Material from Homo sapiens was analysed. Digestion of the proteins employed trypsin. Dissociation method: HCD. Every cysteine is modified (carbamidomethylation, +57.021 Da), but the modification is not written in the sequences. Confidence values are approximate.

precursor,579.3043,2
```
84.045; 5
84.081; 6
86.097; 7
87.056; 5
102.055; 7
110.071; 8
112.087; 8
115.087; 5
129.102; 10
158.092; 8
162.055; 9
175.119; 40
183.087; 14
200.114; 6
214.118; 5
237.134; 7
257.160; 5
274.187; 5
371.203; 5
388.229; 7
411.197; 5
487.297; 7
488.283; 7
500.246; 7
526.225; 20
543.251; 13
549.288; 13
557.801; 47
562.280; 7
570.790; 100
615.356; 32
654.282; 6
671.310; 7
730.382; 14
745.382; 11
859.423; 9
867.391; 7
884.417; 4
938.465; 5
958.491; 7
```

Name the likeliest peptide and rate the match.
{"[Carbamyl]-RVEDQVNVR": "99%"}

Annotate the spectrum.
175.12: y1, 274.19: y2, 388.23: y3, 487.30: y4, 615.36: y5, 730.38: y6, 859.42: y7, 958.49: y8, 200.11: b1, 543.25: b4, 671.31: b5, 884.42: b7, 158.09: y1-NH3, 257.16: y2-NH3, 371.20: y3-NH3, 411.20: b3-NH3, 526.23: b4-NH3, 654.28: b5-NH3, 867.39: b7-NH3, 570.79: precursor-NH3²⁺, 214.12: int VN, 84.05: Imm-E-H2O, 87.06: Imm-N, 102.06: Imm-E, 112.09: Imm-R-NH3

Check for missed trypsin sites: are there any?
The sequence shows 1: after R1.